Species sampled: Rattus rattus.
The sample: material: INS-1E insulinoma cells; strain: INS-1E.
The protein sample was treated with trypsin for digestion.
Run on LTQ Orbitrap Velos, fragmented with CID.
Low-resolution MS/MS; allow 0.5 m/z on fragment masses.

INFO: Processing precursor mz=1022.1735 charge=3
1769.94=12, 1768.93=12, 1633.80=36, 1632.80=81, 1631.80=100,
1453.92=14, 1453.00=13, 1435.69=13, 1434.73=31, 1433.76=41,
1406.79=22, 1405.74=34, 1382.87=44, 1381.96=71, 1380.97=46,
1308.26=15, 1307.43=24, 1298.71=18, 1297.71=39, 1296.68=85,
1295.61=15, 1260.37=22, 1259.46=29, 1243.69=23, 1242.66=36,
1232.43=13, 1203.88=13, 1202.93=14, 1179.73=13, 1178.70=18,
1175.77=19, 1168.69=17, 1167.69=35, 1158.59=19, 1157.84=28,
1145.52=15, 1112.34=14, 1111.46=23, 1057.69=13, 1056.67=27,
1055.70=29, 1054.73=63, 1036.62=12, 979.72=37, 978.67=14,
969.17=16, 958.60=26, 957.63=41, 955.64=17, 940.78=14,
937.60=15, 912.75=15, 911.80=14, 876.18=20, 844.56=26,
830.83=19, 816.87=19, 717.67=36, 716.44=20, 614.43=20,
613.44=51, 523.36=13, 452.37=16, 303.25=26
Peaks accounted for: 303.25 y2, 716.44 y6, 844.56 y7, 957.63 y8, 1056.67 y9, 1242.66 y11, 1405.74 y12, 1631.80 y14, 816.87 y14^2, 1768.93 y15, 1307.43 y23^2, 452.37 b1, 523.36 b2, 955.64 b6, 1167.69 b8, 1296.68 b9, 1433.76 b10, 717.67 b10^2, 830.83 b12^2, 1054.73 b16^2, 1111.46 b17^2, 1295.61 b20^2, 1381.96 b22^2, 876.18 y15-H2O^2, 937.60 b6-H2O, 1036.62 b7-H2O, 940.78 b14^2 or y16-H2O^2, 958.60 y8 M+1, 1057.69 y9 M+1, 1243.69 y11 M+1, 1297.71 b9 M+1, 1406.79 y12 M+1, 1434.73 b10 M+1, 1632.80 y14 M+1, 1769.94 y15 M+1
Possible peptides: {"[+304.2054]-FAC[+57.0215]NGTVIEHPEYGEVIQLQGDQR": "high, 99%"}
Modifications: an iTRAQ 8-plex tag on the N-terminus and carbamidomethylation on C3 | Molecular formula: C126[13C]7H206N37[15N]O43S | Theoretical neutral mass: 3063.5027 Da | Mass error: -1.3 ppm | Intensity explained: 64% | Bonds covered: 14 of 23 | Measured neutral mass: 3063.499 Da | Stretches of unproven order: C3-T6, V7-I8, P11-E12, G14-E15, L19-Q20, G21-D22, Q23-R24